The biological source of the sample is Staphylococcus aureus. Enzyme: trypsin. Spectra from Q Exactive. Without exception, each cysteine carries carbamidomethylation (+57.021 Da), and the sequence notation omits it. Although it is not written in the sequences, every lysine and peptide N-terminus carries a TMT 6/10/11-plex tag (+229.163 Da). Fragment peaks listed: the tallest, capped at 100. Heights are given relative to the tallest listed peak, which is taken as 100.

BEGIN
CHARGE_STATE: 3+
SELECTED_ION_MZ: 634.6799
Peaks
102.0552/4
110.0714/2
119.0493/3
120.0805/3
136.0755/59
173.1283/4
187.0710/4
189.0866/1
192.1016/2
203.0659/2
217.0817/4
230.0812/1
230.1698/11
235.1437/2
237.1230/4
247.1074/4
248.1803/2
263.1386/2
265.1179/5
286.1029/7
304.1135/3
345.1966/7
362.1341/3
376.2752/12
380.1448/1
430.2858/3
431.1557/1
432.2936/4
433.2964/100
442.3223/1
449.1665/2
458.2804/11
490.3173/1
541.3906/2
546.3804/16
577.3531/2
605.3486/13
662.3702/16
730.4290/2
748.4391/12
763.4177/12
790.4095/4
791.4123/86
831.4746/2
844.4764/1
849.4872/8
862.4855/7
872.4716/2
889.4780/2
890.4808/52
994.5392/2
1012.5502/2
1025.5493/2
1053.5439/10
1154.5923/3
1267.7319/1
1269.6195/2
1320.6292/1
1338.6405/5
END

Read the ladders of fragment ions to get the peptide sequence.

Precursor (3+) at m/z 634.6799: neutral mass 1901.018 Da.

y series from the C-terminal end, starting value H2O + H+ (19.018):
y1 376.2752: +357.2574 = K(+229.16)
y2 433.2964: +57.0212 = G
y3 546.3804: +113.0840 = L/I
y5 748.4391: +202.0587 = a gap that fits A + M, or D + S (order open)
y6 849.4872: +101.0481 = T
y7 1012.5502: +163.0630 = Y
Spacing between the final y ion and MH+: 889.47 = residues not identified by this step

b series, N-terminal end first, starting from the mass of a proton (1.007):
b1 345.1966: +344.1893 = D with the terminal +229.16
b2 458.2804: +113.0838 = L/I
b3 605.3486: +147.0682 = F
b4 662.3702: +57.0216 = G
b5 791.4123: +129.0421 = E
b6 890.4808: +99.0685 = V
b7 1053.5439: +163.0631 = Y
b8 1154.5923: +101.0484 = T
b9 1269.6195: +115.0272 = D

Between the cleavages of b 1269.6195 and y 546.3804, by the precursor mass: 87.03 = S

The peptide in the match is DIFGEVYTDSIGK, at 1901.019 Da by calculation. The masses do not tell L from I, so that choice is not read from the ladders.

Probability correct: 99%
Peaks accounted for: 102.0552 [Imm-E], 120.0805 [Imm-F], 136.0755 [Imm-Y], 187.0710 [GE internal], 189.0866 [TD-28 internal], 203.0659 [DS internal], 217.0817 [TD internal], 230.1698 [tag ion], 235.1437 [VY-28 internal], 237.1230 [YT-28 internal], 247.1074 [YT-18 internal], 263.1386 [VY internal], 265.1179 [YT internal], 286.1029 [TDS-18 internal], 304.1135 [TDS internal], 345.1966 [b1], 362.1341 [YTD-18 internal], 376.2752 [y1], 380.1448 [YTD internal], 430.2858 [a2], 433.2964 [y2], 458.2804 [b2], 546.3804 [y3], 577.3531 [a3], 605.3486 [b3], 662.3702 [b4], 730.4290 [y5-18], 748.4391 [y5], 763.4177 [a5], 791.4123 [b5], 831.4746 [y6-18], 849.4872 [y6], 862.4855 [a6], 872.4716 [b6-18], 890.4808 [b6], 994.5392 [y7-18], 1012.5502 [y7], 1025.5493 [a7], 1053.5439 [b7], 1154.5923 [b8], 1269.6195 [b9], 1338.6405 [b10-18]